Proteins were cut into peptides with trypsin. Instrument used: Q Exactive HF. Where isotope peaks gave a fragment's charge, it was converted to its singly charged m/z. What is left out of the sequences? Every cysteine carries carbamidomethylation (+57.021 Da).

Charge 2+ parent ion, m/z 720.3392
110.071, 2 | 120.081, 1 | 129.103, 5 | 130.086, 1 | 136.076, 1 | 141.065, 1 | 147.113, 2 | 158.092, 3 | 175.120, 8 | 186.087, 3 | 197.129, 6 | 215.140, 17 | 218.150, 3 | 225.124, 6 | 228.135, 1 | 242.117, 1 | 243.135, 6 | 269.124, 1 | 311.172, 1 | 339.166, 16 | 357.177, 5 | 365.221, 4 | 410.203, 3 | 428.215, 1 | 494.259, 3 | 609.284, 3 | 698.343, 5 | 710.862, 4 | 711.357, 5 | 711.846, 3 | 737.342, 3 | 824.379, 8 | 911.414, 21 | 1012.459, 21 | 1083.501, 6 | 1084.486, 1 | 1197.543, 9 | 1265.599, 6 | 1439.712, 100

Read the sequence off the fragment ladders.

The 2+ precursor at m/z 720.3392 corresponds to a neutral mass of 1438.664 Da.

y ions: C-terminus first, starting mass water plus a proton (19.018):
y1 147.113: +128.095 = K
y2 218.150: +71.037 = A
y3 365.221: +147.071 = F
y4 494.259: +129.038 = E
y5 609.284: +115.025 = D
y6 737.342: +128.058 = Q
y7 824.379: +87.037 = S
y8 911.414: +87.035 = S
y9 1012.459: +101.045 = T
y10 1083.501: +71.042 = A
y11 1197.543: +114.042 = N
Step from the final y ion to the whole peptide (MH+): 242.13 = possibly E + L/I, or K + N (order not shown)

b-ion ladder, read starting at the N-terminus, from a single proton (1.007):
b2 243.135: +242.128 = possibly E + L/I, or K + N (order not shown)
b3 357.177: +114.042 = N
b4 428.215: +71.038 = A

Combined: [242.128]NATSSQDEFAK. These steps give only the mass of each gap.

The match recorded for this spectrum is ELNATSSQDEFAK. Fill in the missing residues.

EL accounts for the 242.128 gap (calc. 242.127).
Its calculated mass is 1438.658 Da, and the precursor gives 1438.664.

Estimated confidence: 0.99
Matched peaks: 147.113: y1 +K | 218.150: y2 +A | 365.221: y3 +F | 494.259: y4 +E | 609.284: y5 +D | 737.342: y6 +Q | 824.379: y7 +S | 911.414: y8 +S | 1012.459: y9 +T | 1083.501: y10 +A | 1197.543: y11 +N | 243.135: b2 +EL | 357.177: b3 +N | 428.215: b4 +A | 129.103: y1-H2O | 130.086: y1-NH3 | 225.124: b2-H2O | 339.166: b3-H2O | 410.203: b4-H2O | 215.140: a2 | 158.092: internal-NA-CO | 186.087: internal-NA | 228.135: internal-LN | 120.081: imm(F)